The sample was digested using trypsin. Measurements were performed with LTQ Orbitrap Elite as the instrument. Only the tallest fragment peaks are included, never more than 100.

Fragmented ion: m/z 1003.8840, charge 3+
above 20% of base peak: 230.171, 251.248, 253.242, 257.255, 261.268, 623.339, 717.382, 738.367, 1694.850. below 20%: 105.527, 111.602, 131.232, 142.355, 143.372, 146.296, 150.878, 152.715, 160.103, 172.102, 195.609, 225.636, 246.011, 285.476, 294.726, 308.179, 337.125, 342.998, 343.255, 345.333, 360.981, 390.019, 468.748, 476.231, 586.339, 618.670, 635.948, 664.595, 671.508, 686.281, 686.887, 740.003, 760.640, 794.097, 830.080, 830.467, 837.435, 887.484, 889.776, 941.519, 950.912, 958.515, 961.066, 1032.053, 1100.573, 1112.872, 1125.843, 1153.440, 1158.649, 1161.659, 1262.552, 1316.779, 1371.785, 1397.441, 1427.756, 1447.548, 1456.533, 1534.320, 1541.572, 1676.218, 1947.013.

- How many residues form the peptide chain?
  Number of residues: 21.

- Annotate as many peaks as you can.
  623.339 = y(3) +C[Carbamidomethyl]SK[TMT6plex], 738.367 = y(4) +D, 837.435 = y(5) +V, 468.748 = y(6)++ +V, 1694.850 = y(13), 343.255 = b(1) +[TMT6plex]-L, 586.339 = b(3) +NE, 717.382 = b(4) +M, 830.467 = b(5) +I, 887.484 = b(6) +G, 958.515 = b(7) +A, 230.171 = whole tag

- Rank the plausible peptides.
    [TMT6plex]-LNEMIGAK[TMT6plex]PLAQGEYVVDC[Carbamidomethyl]SK[TMT6plex], 99%

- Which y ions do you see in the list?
  y3, y4, y5, y6 and y13.

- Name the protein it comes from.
  Cathepsin D (MGAL_10B023626, A0A8B6D4C8), residues 291 to 311.

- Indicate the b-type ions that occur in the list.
  b1, b3, b4, b5, b6 and b7.

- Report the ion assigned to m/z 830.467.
  Identity of m/z 830.467: b(5) - the first 5 residues (LNEMI), charge 1+.